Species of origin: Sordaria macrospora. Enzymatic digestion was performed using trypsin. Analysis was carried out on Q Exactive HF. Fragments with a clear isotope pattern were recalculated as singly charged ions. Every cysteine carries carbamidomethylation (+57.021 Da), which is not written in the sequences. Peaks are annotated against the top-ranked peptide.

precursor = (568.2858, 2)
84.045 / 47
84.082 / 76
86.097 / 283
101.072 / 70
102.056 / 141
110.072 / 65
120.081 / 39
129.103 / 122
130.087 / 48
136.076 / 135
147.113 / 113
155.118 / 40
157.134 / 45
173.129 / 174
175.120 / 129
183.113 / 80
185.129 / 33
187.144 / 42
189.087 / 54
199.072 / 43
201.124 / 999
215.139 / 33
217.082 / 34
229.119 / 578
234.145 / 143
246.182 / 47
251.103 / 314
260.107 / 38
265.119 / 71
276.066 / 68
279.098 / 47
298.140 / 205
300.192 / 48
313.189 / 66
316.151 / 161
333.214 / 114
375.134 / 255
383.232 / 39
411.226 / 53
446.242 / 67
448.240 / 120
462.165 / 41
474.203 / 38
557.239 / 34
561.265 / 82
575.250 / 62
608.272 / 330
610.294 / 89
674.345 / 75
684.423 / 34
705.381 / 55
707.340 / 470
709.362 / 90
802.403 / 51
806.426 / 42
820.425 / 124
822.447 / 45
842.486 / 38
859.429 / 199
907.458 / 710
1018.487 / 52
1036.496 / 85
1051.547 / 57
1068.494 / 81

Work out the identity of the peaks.
y1 +K 147.113; y2 +S 234.145; y3 +V 333.214; y4 +D 448.240; y5 +C 608.272; y6 +V 707.340; y7 +I 820.425; y8 +S 907.458; y9 +E 1036.496; b2 +VE 229.119; b3 +S 316.151; y1-H2O 129.103; y1-NH3 130.087; y9-H2O 1018.487; b3-H2O 298.140; b4-H2O 411.226; a2 201.124; int. ES-CO 189.087; int. ES-H2O 199.072; int. ES 217.082; int. VC 260.107; int. CD 276.066; int. SIV 300.192; int. VCD 375.134; int. CDVS 462.165; int. VCDV 474.203; immonium E-H2O 84.045; immonium K-NH3 84.082; immonium L/I 86.097; immonium E 102.056

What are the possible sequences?
VESIVCDVSK (confidence 99%)

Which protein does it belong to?
Uncharacterized protein (SMACR_05988, A0A8S8ZXA1), residues 61 to 70.

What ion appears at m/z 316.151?
The peak at m/z 316.151 is assigned to b3, which represents the first 3 residues (VES), charge 1+.